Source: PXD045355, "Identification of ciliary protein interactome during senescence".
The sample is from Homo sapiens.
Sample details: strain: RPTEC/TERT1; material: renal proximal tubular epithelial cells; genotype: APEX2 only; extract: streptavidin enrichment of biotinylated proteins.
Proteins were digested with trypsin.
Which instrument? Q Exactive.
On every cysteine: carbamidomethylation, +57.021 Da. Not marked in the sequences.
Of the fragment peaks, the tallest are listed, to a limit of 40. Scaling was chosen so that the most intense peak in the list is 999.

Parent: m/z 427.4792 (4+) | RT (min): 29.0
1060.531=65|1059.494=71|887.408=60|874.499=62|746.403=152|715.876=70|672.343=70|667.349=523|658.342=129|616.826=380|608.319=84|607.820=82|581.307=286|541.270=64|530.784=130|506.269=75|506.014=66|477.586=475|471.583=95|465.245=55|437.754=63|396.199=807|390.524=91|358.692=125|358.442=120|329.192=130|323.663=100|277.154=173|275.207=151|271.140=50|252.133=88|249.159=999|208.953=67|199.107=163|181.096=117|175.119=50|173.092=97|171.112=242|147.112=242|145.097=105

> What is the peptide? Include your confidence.
1) IYPTATGEKEENVKK (99%)

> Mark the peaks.
| m/z | ion |
|---|---|
| 145.097 | internal TA-CO |
| 147.112 | y1 |
| 171.112 | internal PT-CO |
| 173.092 | internal TA |
| 181.096 | internal PT-H2O |
| 199.107 | internal PT |
| 249.159 | a2 |
| 275.207 | y2 |
| 277.154 | b2 |
| 358.442 | y13^4 |
| 358.692 | y13^4+i |
| 437.754 | y7^2 |
| 477.586 | y13^3 |
| 530.784 | y9^2 |
| 581.307 | y10^2 |
| 607.820 | y11-H2O^2 |
| 608.319 | y11-NH3^2 |
| 616.826 | y11^2 |
| 658.342 | y12-H2O^2 |
| 667.349 | y12^2 |
| 715.876 | y13^2 |
| 746.403 | y6 |
| 874.499 | y7 |